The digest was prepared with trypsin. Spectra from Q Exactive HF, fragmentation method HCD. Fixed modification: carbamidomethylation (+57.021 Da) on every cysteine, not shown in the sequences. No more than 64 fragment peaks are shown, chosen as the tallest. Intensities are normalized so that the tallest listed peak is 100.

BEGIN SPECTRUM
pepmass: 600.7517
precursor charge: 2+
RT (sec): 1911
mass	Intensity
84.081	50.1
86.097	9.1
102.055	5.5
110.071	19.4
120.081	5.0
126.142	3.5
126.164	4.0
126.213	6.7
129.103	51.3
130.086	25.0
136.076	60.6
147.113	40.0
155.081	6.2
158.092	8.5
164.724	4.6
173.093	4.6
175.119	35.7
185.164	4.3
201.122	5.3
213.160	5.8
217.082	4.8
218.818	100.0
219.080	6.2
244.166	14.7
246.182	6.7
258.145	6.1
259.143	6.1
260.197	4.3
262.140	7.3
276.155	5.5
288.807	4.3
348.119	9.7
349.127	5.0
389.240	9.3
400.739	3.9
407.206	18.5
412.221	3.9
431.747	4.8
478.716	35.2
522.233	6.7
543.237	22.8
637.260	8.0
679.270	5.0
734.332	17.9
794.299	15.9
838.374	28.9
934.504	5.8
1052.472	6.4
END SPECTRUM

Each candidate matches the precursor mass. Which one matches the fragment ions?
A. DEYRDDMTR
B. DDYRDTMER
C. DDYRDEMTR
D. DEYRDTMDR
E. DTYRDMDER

A
Ion types: b and y; matched: 8 for A, 2 for B, 4 for C, 6 for D and 3 for E.

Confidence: high
Fragment annotation: 136.076 -> imm(Y), 175.119 -> y1, 478.716 -> y7 2+, 543.237 -> y8 2+, 407.206 -> y3, 794.299 -> b6, 158.092 -> y1-NH3, 637.260 -> y5, 522.233 -> y4, 259.143 -> y2-NH3, 102.055 -> imm(E), 679.270 -> b5, 217.082 -> a2